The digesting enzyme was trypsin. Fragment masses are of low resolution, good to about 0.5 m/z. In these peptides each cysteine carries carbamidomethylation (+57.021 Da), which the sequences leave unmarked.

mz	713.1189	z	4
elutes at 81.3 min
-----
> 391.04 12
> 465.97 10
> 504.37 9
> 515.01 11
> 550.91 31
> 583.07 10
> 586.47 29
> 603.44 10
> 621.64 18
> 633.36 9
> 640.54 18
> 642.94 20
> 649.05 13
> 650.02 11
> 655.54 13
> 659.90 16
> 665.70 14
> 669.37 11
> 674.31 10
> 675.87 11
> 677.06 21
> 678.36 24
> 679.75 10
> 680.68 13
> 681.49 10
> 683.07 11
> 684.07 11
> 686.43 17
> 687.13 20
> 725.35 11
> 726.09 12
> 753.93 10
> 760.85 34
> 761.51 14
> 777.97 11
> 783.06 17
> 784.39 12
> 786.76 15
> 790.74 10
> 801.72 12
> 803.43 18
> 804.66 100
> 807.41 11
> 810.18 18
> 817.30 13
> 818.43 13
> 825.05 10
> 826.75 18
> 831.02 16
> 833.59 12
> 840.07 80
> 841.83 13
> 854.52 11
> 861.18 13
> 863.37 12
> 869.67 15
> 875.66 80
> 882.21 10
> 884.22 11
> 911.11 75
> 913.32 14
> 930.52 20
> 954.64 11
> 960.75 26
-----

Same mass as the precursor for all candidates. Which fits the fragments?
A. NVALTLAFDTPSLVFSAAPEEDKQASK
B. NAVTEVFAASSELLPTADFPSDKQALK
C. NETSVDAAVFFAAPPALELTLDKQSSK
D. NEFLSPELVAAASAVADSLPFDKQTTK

It's D: NEFLSPELVAAASAVADSLPFDKQTTK.

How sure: high
Ions assigned: 725.35 is y13++; 760.85 is y14++; 804.66 is y15++; 840.07 is y16++; 875.66 is y17++; 911.11 is y18++; 960.75 is y19++; 391.04 is b3; 504.37 is b4; 817.30 is b7; 930.52 is b8; 550.91 is b10++